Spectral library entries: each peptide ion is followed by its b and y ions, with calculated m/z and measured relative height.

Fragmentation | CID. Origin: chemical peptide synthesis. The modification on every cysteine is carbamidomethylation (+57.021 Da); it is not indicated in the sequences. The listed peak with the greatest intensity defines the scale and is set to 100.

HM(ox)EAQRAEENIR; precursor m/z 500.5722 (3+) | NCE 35
485.181, 5.3 b4;
543.786, 10.5 y9++;
606.757, 10.5 b10++;
608.307, 73.7 y10++;
681.825, 100.0 y11++

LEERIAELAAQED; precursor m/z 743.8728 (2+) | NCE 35
243.134, 2.0 b2;
263.087, 6.0 y2;
356.703, 2.0 b6++;
372.177, 2.0 b3;
391.146, 13.0 y3;
462.183, 18.0 y4;
513.285, 16.0 b9++;
528.278, 4.0 b4;
533.220, 25.0 y5;
548.803, 11.0 b10++;
558.288, 1.0 y10++;
612.833, 21.0 b11++;
622.810, 5.0 y11++;
641.362, 16.0 b5;
646.304, 17.0 y6;
677.354, 100.0 b12++;
687.331, 17.0 y12++;
712.399, 33.0 b6;
775.347, 11.0 y7;
841.441, 27.0 b7;
846.384, 5.0 y8;
954.525, 64.0 b8;
959.468, 3.0 y9;
1025.563, 68.0 b9;
1096.600, 36.0 b10;
1115.569, 1.0 y10;
1224.658, 30.0 b11;
1244.612, 4.0 y11

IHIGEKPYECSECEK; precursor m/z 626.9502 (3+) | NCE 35
251.150, 18.0 b2;
364.234, 10.0 b3;
436.186, 1.0 y3;
534.280, 1.0 b9++;
601.229, 3.0 y9++;
652.261, 1.0 y5;
665.276, 3.0 y10++;
758.308, 39.0 y12++;
812.291, 2.0 y6;
814.850, 100.0 y13++;
866.869, 2.0 b14++;
941.334, 1.0 y7;
1201.450, 5.0 y9

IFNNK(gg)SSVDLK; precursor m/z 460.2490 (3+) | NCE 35
147.113, 2.0 y1;
260.197, 44.0 y2;
261.160, 22.0 b2;
281.166, 1.0 y5++;
324.682, 2.0 y6++;
366.195, 20.0 b5++;
375.224, 14.0 y3;
409.711, 9.0 b6++;
445.751, 6.0 y7++;
453.227, 1.0 b7++;
474.292, 12.0 y4;
489.246, 7.0 b4;
502.762, 11.0 b8++;
559.794, 100.0 y9++;
561.324, 50.0 y5;
616.817, 2.0 b10++;
633.328, 37.0 y10++;
648.356, 41.0 y6;
731.383, 4.0 b5;
818.416, 1.0 b6

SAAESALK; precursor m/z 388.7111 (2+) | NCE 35
147.113, 2.0 y1;
159.076, 33.0 b2;
230.114, 6.0 b3;
260.197, 2.0 y2;
309.676, 4.0 y6++;
331.234, 2.0 y3;
345.195, 2.0 y7++;
359.156, 3.0 b4;
418.266, 6.0 y4;
517.225, 1.0 b6;
547.309, 14.0 y5;
618.346, 100.0 y6;
630.309, 3.0 b7;
689.383, 2.0 y7

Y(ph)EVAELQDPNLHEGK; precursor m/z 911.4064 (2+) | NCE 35
333.177, 1.0 y3;
373.080, 9.0 b2;
455.225, 2.0 y8++;
470.236, 6.0 y4;
472.148, 9.0 b3;
519.254, 2.0 y9++;
543.185, 8.0 b4;
575.796, 3.0 y10++;
583.320, 7.0 y5;
640.318, 2.0 y11++;
672.228, 13.0 b5;
675.836, 12.0 y12++;
697.363, 4.0 y6;
725.370, 14.0 y13++;
745.322, 2.0 b12++;
785.312, 11.0 b6;
789.892, 2.0 y14++;
794.416, 100.0 y7;
809.843, 1.0 b13++;
838.354, 6.0 b14++;
1028.397, 27.0 b8;
1037.501, 16.0 y9;
1150.585, 33.0 y10;
1239.493, 1.0 b10;
1279.628, 16.0 y11;
1350.665, 7.0 y12;
1352.577, 4.0 b11;
1449.733, 1.0 y13;
1489.636, 5.0 b12;
1618.678, 5.0 b13;
1675.700, 1.0 b14

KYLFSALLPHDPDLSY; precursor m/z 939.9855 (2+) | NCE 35
292.166, 2.0 b2;
382.197, 2.0 y3;
405.250, 10.0 b3;
497.224, 1.0 y4;
528.753, 2.0 y9++;
552.318, 12.0 b4;
585.837, 2.0 b10++;
594.277, 69.0 y5;
639.350, 7.0 b5;
643.351, 14.0 b11++;
664.330, 1.0 y12++;
691.877, 5.0 b12++;
709.304, 17.0 y6;
710.387, 32.0 b6;
749.390, 40.0 b13++;
794.406, 1.0 y14++;
805.932, 51.0 b14++;
823.471, 83.0 b7;
846.363, 28.0 y7;
849.448, 63.0 b15++;
875.938, 7.0 y15++;
943.416, 12.0 y8;
1033.608, 7.0 b9;
1056.500, 69.0 y9;
1169.584, 27.0 y10;
1170.667, 35.0 b10;
1240.621, 17.0 y11;
1285.694, 100.0 b11;
1327.653, 27.0 y12;
1474.721, 17.0 y13;
1497.774, 5.0 b13;
1587.805, 12.0 y14;
1750.869, 6.0 y15

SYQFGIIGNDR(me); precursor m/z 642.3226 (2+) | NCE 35
189.135, 1.0 y1;
251.103, 5.0 b2;
304.162, 3.0 y2;
379.161, 14.0 b3;
418.204, 16.0 y3;
475.226, 100.0 y4;
517.275, 45.0 y9++;
526.230, 19.0 b4;
583.251, 9.0 b5;
588.310, 98.0 y5;
598.807, 1.0 y10++;
696.335, 54.0 b6;
701.394, 14.0 y6;
758.416, 50.0 y7;
809.419, 51.0 b7;
866.441, 11.0 b8;
905.484, 52.0 y8;
980.484, 3.0 b9;
1033.542, 7.0 y9;
1095.510, 2.0 b10

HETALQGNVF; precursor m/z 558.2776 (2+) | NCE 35
166.086, 2.0 y1;
265.155, 2.0 y2;
426.204, 6.0 b8++;
436.219, 4.0 y4;
439.194, 1.0 b4;
475.738, 100.0 b9++;
552.278, 3.0 b5;
677.362, 1.0 y6;
680.336, 8.0 b6;
851.401, 7.0 b8;
950.469, 8.0 b9

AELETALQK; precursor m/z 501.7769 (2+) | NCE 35
147.113, 5.0 y1;
201.087, 16.0 b2;
275.171, 100.0 y2;
314.171, 7.0 b3;
345.195, 3.0 y6++;
388.255, 3.0 y3;
401.737, 27.0 y7++;
443.214, 7.0 b4;
466.258, 8.0 y8++;
560.340, 54.0 y5;
615.298, 2.0 b6;
689.383, 43.0 y6;
728.383, 72.0 b7;
802.467, 24.0 y7;
856.441, 13.0 b8

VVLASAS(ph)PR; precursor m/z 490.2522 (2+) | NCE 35
175.119, 1.0 y1;
199.144, 44.0 b2;
272.172, 15.0 y2;
312.228, 28.0 b3;
383.265, 30.0 b4;
391.184, 52.0 y7++;
439.170, 16.0 y3;
440.718, 52.0 y8++;
470.297, 14.0 b5;
510.207, 23.0 y4;
541.334, 7.0 b6;
597.239, 57.0 y5;
668.276, 48.0 y6;
708.333, 4.0 b7;
781.360, 100.0 y7